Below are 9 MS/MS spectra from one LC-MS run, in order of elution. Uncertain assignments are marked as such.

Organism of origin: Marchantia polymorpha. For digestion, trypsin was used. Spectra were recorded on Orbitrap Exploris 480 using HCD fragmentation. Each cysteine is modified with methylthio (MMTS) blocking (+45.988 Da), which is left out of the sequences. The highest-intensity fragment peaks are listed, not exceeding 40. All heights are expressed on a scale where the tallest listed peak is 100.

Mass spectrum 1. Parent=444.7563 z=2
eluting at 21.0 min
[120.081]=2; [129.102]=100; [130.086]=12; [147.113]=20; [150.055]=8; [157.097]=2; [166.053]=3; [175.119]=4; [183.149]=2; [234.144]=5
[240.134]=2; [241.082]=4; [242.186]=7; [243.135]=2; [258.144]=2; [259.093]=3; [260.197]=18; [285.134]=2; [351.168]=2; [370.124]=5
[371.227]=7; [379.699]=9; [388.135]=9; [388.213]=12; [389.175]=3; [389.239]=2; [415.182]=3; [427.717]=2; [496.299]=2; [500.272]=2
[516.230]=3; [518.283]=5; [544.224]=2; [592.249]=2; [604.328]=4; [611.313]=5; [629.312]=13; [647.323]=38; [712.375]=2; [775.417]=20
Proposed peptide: LKEEELK (prob. 95%)
Mass error: +1.9 ppm
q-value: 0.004
Precursor neutral mass: 887.498 Da
Matched peaks: {"129.102": "y1-18", "130.086": "y1-17", "147.113": "y1", "240.134": "internal-KE-18", "241.082": "internal-EE-18", "242.186": "b2", "243.135": "internal-EL", "258.144": "internal-KE", "259.093": "internal-EE", "260.197": "y2", "370.124": "internal-EEE-18", "371.227": "b3", "379.699": "y6-17^2", "388.135": "internal-EEE", "388.213": "y6^2", "389.239": "y3", "500.272": "b4", "516.230": "internal-KEEE", "518.283": "y4", "629.312": "b5", "647.323": "y5", "775.417": "y6"}

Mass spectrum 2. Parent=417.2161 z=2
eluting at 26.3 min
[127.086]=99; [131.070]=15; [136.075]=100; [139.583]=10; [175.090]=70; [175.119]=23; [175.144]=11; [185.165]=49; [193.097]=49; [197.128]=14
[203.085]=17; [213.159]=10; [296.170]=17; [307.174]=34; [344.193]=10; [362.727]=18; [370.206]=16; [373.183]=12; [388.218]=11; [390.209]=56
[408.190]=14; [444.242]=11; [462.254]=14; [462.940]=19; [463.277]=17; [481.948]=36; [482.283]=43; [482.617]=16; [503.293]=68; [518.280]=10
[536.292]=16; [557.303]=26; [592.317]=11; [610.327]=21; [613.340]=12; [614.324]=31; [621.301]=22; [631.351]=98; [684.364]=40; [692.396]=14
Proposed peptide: AMQISQR (prob. 85%) or something unlisted (prob. 15%)
Mass error: -5.8 ppm
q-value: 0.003
Precursor neutral mass: 832.418 Da
Matched peaks: {"175.090": "a2", "175.119": "y1", "203.085": "b2", "307.174": "y5-18^2", "373.183": "y3-17", "390.209": "y3", "503.293": "y4", "613.340": "y5-18", "614.324": "y5-17", "631.351": "y5"}

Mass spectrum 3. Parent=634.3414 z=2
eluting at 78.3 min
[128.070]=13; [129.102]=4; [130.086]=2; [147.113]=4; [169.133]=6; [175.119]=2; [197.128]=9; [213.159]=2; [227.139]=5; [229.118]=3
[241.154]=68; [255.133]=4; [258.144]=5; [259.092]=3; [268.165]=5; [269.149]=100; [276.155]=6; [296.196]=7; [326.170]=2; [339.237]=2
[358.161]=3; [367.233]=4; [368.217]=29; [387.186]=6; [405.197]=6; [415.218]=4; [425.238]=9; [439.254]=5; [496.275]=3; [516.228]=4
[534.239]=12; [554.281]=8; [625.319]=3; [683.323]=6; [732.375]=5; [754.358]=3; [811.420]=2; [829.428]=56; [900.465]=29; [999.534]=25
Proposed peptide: no reliable match
Precursor neutral mass: 1266.668 Da

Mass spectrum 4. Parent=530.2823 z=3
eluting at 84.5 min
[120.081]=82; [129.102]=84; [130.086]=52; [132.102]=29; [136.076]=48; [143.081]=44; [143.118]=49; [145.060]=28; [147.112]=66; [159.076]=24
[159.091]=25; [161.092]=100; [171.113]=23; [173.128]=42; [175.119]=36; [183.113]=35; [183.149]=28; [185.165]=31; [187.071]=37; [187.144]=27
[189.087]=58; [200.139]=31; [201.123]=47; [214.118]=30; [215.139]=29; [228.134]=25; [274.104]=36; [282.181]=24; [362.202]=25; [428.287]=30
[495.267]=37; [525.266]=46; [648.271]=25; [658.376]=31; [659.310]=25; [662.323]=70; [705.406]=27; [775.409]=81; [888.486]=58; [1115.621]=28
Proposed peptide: TSGEVNLILHYAGSK (prob. 99%)
Mass error: -0.4 ppm
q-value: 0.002
Precursor neutral mass: 1587.825 Da
Matched peaks: {"129.102": "y1-18", "130.086": "y1-17", "136.076": "Y immonium", "147.112": "y1", "161.092": "a2", "189.087": "b2", "274.104": "internal-SGE", "362.202": "y4", "525.266": "y5", "662.323": "y6", "775.409": "y7", "888.486": "y8", "1115.621": "y10"}

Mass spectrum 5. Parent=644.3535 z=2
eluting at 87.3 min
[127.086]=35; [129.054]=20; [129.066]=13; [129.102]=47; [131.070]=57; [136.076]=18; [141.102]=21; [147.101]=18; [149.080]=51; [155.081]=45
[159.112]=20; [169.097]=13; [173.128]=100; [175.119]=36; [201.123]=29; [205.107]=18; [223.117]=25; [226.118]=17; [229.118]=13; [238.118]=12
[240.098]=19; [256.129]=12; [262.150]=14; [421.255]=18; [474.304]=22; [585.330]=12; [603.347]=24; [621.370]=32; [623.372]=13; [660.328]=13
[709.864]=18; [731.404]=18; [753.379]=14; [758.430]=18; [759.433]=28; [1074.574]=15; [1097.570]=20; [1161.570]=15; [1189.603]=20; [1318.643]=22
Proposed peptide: not identified
Precursor neutral mass: 1286.692 Da

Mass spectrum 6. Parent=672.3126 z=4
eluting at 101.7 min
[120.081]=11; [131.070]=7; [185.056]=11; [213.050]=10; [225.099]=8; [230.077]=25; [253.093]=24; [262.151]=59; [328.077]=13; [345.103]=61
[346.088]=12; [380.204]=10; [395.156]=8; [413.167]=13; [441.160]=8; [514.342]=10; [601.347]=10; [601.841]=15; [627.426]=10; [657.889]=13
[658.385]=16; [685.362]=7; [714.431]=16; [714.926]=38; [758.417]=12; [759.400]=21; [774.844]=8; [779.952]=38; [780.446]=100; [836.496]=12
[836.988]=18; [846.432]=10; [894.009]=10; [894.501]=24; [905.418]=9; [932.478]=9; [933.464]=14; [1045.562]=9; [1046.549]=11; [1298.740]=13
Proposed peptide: DHPGMIQVFLGHSGGHDTDGNELPR (prob. 50%) or something unlisted (prob. 50%)
Precursor neutral mass: 2685.221 Da
Matched peaks: {"120.081": "F immonium", "225.099": "a2", "253.093": "b2", "685.362": "y6", "774.844": "y15^2"}

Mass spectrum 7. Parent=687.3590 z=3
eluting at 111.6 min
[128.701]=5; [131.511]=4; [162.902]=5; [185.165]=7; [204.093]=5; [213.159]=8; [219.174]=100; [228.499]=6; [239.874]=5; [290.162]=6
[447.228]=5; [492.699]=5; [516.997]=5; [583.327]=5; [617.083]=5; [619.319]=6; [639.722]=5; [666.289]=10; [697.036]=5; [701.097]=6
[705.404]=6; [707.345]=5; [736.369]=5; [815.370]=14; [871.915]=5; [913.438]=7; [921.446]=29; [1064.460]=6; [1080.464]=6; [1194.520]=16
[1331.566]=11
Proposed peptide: unassigned
Precursor neutral mass: 2059.055 Da

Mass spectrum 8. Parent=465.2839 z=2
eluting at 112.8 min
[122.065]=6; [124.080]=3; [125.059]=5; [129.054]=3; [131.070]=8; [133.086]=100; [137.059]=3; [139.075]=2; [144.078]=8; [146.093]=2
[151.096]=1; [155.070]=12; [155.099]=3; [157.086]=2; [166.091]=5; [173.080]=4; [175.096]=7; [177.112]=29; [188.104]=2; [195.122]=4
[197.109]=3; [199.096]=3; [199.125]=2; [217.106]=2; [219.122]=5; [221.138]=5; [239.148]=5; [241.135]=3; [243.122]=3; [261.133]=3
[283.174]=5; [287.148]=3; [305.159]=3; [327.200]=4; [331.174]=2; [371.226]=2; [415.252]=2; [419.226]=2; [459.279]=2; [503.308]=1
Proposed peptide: no peptide assigned
Precursor neutral mass: 928.553 Da

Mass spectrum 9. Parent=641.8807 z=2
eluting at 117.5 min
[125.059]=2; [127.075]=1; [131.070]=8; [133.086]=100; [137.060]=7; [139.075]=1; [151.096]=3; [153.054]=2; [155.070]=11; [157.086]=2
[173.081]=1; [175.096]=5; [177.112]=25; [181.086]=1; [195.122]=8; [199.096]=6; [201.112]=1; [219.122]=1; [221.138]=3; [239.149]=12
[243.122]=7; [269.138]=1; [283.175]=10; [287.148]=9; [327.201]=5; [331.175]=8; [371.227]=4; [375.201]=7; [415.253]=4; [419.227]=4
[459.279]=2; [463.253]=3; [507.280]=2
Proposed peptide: unidentified
Precursor neutral mass: 1281.747 Da